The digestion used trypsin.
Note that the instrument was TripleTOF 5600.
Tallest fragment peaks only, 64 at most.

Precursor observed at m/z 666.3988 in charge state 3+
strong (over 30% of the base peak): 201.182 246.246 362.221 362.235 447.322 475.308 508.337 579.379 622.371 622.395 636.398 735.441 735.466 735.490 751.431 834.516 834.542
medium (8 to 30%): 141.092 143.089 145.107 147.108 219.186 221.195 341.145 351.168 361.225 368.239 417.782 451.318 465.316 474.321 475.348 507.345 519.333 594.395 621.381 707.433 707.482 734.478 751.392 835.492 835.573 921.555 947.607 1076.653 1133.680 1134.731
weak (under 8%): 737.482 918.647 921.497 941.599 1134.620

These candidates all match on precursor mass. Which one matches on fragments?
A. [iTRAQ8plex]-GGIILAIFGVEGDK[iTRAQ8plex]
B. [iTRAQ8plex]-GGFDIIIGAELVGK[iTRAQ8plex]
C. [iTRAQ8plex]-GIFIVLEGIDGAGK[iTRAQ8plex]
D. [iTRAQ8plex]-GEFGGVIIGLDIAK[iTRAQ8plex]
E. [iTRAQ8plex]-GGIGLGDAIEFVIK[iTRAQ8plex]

C; [iTRAQ8plex]-GIFIVLEGIDGAGK[iTRAQ8plex].

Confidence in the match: 0.99
Fragment ions:
ion	m/z
b1	362.235
a2	447.322
y1	451.318
b2	475.308
y2	508.337
y3	579.379
a3	594.395
b3	622.395
y4	636.398
a4	707.482
b4	735.466
y5	751.431
b5	834.542
y7	921.555
b6	947.607
b7	1076.653
b8	1133.680